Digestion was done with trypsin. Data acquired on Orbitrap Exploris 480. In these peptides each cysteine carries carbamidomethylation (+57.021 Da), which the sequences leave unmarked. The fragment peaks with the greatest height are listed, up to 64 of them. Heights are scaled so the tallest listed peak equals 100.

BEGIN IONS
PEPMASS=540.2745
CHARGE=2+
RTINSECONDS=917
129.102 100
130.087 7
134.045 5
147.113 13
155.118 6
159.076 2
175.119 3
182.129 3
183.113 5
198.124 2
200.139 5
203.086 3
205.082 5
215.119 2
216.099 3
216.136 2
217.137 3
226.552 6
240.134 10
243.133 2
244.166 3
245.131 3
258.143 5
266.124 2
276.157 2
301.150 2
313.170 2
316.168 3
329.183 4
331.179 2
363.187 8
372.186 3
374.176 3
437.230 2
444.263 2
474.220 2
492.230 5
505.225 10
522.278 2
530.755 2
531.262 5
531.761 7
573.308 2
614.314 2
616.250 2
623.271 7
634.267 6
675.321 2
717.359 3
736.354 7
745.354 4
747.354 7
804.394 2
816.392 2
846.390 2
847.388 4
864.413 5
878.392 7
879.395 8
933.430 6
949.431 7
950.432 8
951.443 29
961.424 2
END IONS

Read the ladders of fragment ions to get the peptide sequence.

Precursor m/z = 540.2745, charge = 2+, neutral mass = 1078.534 Da.

y ions, from the C-terminus, starting at water plus a proton (19.018):
y1 147.113: +128.095 = K
y2 276.157: +129.044 = E
y3 363.187: +87.030 = S
y4 492.230: +129.043 = E
y5 623.271: +131.041 = M
y6 736.354: +113.083 = L/I
y7 864.413: +128.059 = Q
y8 951.443: +87.030 = S
MH+ exceeds the last y ion by 128.10, corresponding to K

b ladder, starting at 1.007 for a proton, read from the N-terminus:
b2 216.136: +215.129 = a gap that may be K + S (this step gives no order)
b ion 717.359: +501.223 = residues not identified by this step
b ion 804.394: +87.035 = S
b ion 933.430: +129.036 = E
What remains between the final b ion and the whole peptide (MH+, less water)? 128.10 = K

matched_peptide = KSQLMESEK; calculated_mass = 1078.533 Da. Note that the steps do not separate L from I.

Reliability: 0.99
Fragment assignments: y(1)-H2O 129.10, y(1)-NH3 130.09, y(1) 147.11, b(2)-H2O 198.12, b(2) 216.14, y(2)-H2O 258.14, y(2) 276.16, internal SQL 329.18, y(3) 363.19, internal LME 374.18, y(4)-H2O 474.22, y(4) 492.23, precursor-NH3++ 531.76, y(5) 623.27, b(6) 717.36, y(6) 736.35, b(7) 804.39, y(7)-NH3 847.39, y(7) 864.41, b(8) 933.43, y(8) 951.44